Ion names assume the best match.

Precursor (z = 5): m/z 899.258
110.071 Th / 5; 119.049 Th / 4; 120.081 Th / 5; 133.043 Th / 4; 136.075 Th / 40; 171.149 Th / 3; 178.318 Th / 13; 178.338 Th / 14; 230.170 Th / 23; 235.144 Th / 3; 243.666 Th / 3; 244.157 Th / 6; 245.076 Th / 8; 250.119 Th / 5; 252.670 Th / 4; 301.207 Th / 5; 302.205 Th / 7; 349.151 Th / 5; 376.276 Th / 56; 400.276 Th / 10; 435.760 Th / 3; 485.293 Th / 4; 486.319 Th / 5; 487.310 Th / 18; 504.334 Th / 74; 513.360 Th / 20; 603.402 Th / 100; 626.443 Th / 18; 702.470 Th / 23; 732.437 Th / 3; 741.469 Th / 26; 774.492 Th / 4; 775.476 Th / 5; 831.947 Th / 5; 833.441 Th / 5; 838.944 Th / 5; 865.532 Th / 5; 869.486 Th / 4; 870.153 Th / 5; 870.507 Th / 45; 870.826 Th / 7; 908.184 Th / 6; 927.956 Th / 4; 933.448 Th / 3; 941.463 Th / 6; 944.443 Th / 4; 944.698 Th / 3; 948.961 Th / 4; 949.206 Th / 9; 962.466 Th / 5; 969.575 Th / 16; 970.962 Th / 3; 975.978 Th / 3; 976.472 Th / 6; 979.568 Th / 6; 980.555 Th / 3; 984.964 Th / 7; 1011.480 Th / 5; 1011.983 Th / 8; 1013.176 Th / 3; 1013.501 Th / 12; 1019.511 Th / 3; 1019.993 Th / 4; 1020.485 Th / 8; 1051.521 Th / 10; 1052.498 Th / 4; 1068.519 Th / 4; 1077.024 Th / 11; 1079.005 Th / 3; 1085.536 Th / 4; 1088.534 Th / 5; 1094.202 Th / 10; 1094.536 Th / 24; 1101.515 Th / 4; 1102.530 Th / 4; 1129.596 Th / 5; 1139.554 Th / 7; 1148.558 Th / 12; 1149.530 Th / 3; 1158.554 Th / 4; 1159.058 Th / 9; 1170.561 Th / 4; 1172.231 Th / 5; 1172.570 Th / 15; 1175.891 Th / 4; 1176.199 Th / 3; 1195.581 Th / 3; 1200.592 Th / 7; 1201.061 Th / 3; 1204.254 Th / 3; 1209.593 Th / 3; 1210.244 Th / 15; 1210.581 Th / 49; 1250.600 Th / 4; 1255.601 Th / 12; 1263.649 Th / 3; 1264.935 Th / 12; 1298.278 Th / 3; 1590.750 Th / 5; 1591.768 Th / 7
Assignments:
376.276: y1
504.334: y2
252.670: y2^2
603.402: y3
302.205: y3^2
702.470: y4
865.532: y5
979.568: y6
301.207: b1
400.276: b2
513.360: b3
626.443: b4
741.469: b5
870.507: b6
969.575: b7
1129.596: b8
1590.750: b12
941.463: b15^2
984.964: b16^2
1020.485: b17^2
1077.024: b18^2
1158.554: b19^2
486.319: y2-18
487.310: y2-17
244.157: y2-17^2
975.978: b16-18^2
976.472: b16-17^2
1011.480: b17-18^2
1011.983: b17-17^2
1068.519: b18-17^2
1200.592: b20-17^2
245.076: internal DE
349.151: internal YAN
110.071: immonium H
133.043: immonium C(cam)
136.075: immonium Y
230.170: cleaved tag
1159.058: b19^2 isotope
Best candidate: (tmt)-AVLIDEVC(cam)TMNDGPHSALYTMMK(tmt)DQYANYVVQK(tmt) (99%)
Formula: C189[13C]12H318N45[15N]3O59S4
Backbone bonds with an ion: 20 of 32
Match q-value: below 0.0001
Observed mass: 4491.254 Da

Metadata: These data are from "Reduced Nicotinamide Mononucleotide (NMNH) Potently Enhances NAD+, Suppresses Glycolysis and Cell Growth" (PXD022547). Source species: Homo sapiens. Sample details: material: cultured cells. The protein sample was treated with trypsin for digestion. These are HCD spectra acquired on Orbitrap Fusion Lumos.